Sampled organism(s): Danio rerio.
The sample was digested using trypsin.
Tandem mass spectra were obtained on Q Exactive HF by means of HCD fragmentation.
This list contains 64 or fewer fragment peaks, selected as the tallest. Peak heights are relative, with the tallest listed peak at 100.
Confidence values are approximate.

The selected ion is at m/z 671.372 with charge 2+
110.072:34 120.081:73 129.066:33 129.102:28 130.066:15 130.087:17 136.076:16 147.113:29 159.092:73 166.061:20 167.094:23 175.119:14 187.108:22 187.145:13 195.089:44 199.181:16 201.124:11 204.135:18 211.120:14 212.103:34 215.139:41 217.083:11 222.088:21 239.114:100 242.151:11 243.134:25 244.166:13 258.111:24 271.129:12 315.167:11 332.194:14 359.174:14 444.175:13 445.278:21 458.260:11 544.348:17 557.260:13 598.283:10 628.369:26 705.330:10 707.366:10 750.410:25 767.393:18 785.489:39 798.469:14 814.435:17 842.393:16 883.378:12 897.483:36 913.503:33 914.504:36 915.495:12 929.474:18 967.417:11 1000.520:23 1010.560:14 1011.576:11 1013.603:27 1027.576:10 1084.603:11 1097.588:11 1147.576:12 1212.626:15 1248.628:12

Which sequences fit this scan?
GAEADILQVLQGK, probability 0.99

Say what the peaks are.
b2: 129.066
y1-H2O: 129.102
y1-NH3: 130.087
y1: 147.113
y2-NH3: 187.108
y2: 204.135
b3: 258.111
y3-NH3: 315.167
y3: 332.194
b5: 444.175
y4: 445.278
y5: 544.348
b6: 557.260
y7: 785.489
b10: 1010.560
y9: 1013.603

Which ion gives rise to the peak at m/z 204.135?
You are looking at y2 at m/z 204.135, which corresponds to the last 2 residues (GK), charge 1+.

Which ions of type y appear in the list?
y1, y2, y3, y4, y5, y7 and y9.